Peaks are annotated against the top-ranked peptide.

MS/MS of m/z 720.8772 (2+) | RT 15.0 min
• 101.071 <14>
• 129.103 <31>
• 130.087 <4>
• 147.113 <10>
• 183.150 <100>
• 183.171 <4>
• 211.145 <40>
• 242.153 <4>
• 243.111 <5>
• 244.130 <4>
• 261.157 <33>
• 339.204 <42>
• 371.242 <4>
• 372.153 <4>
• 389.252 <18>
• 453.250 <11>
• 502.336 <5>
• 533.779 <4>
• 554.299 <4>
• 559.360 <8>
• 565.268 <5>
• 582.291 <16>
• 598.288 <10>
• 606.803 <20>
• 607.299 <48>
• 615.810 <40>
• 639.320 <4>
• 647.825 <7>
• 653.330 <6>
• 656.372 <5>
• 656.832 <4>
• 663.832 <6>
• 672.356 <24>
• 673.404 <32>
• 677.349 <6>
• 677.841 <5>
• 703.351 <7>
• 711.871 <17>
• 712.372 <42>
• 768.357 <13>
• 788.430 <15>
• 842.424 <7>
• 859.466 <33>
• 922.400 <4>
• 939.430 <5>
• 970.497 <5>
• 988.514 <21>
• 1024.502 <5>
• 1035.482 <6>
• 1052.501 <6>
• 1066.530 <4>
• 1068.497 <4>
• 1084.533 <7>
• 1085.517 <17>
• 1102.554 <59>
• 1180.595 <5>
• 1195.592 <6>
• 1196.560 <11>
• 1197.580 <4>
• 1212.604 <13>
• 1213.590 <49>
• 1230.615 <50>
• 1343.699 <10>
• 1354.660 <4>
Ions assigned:
| m/z | ion |
|---|---|
| 101.071 | immonium Q |
| 129.103 | y(1)-H2O |
| 130.087 | y(1)-NH3 |
| 147.113 | y(1) |
| 183.150 | a(2) |
| 211.145 | b(2) |
| 242.153 | internal IQ |
| 243.111 | internal QN |
| 244.130 | y(2)-NH3 |
| 261.157 | y(2) |
| 339.204 | b(3) |
| 371.242 | y(3)-H2O |
| 372.153 | internal QNE |
| 389.252 | y(3) |
| 453.250 | b(4) |
| 502.336 | y(4) |
| 554.299 | a(5) |
| 559.360 | y(5) |
| 565.268 | b(5)-NH3 |
| 582.291 | b(5) |
| 606.803 | y(11)-H2O^2+ |
| 607.299 | y(11)-NH3^2+ |
| 615.810 | y(11)^2+ |
| 639.320 | b(12)-NH3^2+ |
| 647.825 | b(12)^2+ |
| 653.330 | b(6) |
| 656.372 | y(6)-NH3 |
| 663.832 | y(12)-NH3^2+ |
| 672.356 | y(12)^2+ |
| 673.404 | y(6) |
| 711.871 | precursor-H2O^2+ |
| 712.372 | precursor-NH3^2+ |
| 768.357 | b(7) |
| 788.430 | y(7) |
| 859.466 | y(8) |
| 922.400 | b(9)-NH3 |
| 939.430 | b(9) |
| 970.497 | y(9)-H2O |
| 988.514 | y(9) |
| 1035.482 | b(10)-NH3 |
| 1052.501 | b(10) |
| 1084.533 | y(10)-H2O |
| 1085.517 | y(10)-NH3 |
| 1102.554 | y(10) |
| 1180.595 | b(11) |
| 1212.604 | y(11)-H2O |
| 1213.590 | y(11)-NH3 |
| 1230.615 | y(11) |
| 1343.699 | y(12) |
Interpretation: PIQNEADNGLKNK
Confidence: confident, 99%
Other possibilities: none found
Modifications: none
Elemental formula: C60H101N19O22
Mass error: +2.1 ppm
Bond coverage: 12 of 12
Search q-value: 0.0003
Protein match: Peptidyl-prolyl cis-trans isomerase (C3Y92_08645, A0A4P6I0N0)
Measured neutral mass: 1439.740 Da
Cleavage: one end was not made by the enzyme
Residues the ladder does not order: none

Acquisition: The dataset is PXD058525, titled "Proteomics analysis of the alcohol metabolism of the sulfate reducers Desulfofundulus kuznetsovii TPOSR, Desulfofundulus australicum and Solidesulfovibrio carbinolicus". Recorded for this sample: material: cells; genotype: wild type; treatment: electron donor: methanol; dose: 20 mM; medium: sulfate basal medium with cobalt and vitamin B12; time: mid-exponential phase. Cleavage enzyme: trypsin. Peptides were fragmented with HCD and the spectra were recorded on Orbitrap Exploris 480.